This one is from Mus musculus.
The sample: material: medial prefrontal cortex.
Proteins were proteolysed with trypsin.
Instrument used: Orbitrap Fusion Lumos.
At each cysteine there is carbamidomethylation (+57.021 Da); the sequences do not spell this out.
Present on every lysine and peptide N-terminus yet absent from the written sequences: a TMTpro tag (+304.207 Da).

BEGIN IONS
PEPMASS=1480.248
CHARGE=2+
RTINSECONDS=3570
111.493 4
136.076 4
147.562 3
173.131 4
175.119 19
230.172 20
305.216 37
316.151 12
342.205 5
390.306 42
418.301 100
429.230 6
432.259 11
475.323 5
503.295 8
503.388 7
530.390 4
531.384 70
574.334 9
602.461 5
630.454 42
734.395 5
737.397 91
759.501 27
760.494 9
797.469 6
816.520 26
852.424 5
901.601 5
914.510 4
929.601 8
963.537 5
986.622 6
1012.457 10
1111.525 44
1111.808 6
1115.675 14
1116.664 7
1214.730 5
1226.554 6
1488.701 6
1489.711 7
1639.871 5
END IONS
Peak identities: 175.12 y1, 432.26 y4, 503.30 y5, 574.33 y6, 737.40 y7, 852.42 y8, 1012.46 y9, 1111.53 y10, 1226.55 y11, 418.30 b1, 531.38 b2, 630.45 b3, 759.50 b4, 816.52 b5, 929.60 b6, 986.62 b7, 1115.68 b8, 1214.73 b9, 390.31 a1, 503.39 a2, 602.46 a3, 342.21 int(LVE), 136.08 imm Y, 305.22 intact tag
Candidate peptides:
- ILVEGIGEVQEYVDVCDYAAGLSR, 90%
Molecular formula: C124[13C]7H208N30[15N]2O43S
Calculated mass: 2958.4969 Da
Bonds covered: 18 of 23
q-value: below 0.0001
Species: Mus musculus
Observed mass: 2958.481 Da
Order not fixed by the main ion series: Q10-V13, G21-S23